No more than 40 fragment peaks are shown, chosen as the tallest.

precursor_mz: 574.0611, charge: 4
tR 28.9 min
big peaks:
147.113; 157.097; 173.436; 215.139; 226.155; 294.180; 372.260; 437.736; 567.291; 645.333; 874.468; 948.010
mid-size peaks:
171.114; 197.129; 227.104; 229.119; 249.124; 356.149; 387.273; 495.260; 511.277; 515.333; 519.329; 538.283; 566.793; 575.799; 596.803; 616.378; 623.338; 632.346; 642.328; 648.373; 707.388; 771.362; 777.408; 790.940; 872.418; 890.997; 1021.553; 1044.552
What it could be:
1. GVEIDSIIREHGLPEEFPKK (90%)
PTMs: none
Error: +1.7 ppm
Bond coverage: 8 of 19
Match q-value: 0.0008
Source protein: Ribonuclease R (rnr, Q185A2)
Position in protein: 208-227
Organism: Clostridioides difficile
Neutral mass: 2292.215 Da
Order not shown by the fragments: G1-V2, E3-I4, D5-L13, P18-K19
Explained peaks: y7 at 874.47 | y16 2+ at 948.01 | y3 at 372.26 | b12-NH3 2+ at 645.33 | b2 at 157.10 | y1 at 147.11 | y7 2+ at 437.74 | y4 at 519.33 | y5 at 648.37 | y6 at 777.41 | y16 3+ at 632.35

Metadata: The sample was taken from Clostridioides difficile 630. Conditions of this sample: strain: 630; material: cell lysate; extract: RNA-bait pull-down eluate (streptavidin beads). The digest was prepared with trypsin. Precursors were fragmented using HCD; instrument: Orbitrap Fusion.